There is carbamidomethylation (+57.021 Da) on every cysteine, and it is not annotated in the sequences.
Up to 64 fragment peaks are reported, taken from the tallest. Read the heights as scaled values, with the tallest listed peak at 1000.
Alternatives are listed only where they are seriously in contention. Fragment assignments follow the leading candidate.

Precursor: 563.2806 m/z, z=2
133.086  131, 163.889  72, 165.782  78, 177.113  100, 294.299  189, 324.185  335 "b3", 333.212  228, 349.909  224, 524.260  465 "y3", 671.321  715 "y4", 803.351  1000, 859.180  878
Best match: [Gln->pyro-Glu]-QVLMFWYR [0.90]
Mods: cyclisation to pyroglutamate on the N-terminus | Calculated monoisotopic mass: 1124.5477 Da | Precursor mass error: -1.0 ppm | Matched intensity: 34% | Bond coverage: 3 of 7 | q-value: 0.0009 | Protein match: Uncharacterized protein (CHLRE_09g411200v5, A8J4Q7) | Residues: 98-105 | Protein's organism: Chlamydomonas reinhardtii | Order not shown by the fragments: Q1-L3, W6-R8

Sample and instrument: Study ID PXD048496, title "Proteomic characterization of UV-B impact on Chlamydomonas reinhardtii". The sample derives from Chlamydomonas reinhardtii. Sample conditions: material: cells, membrane-enriched pellet; treatment: UV-B; time: 16 h; medium: High Salt Medium. Enzyme: trypsin. Analysis was carried out on Q Exactive HF.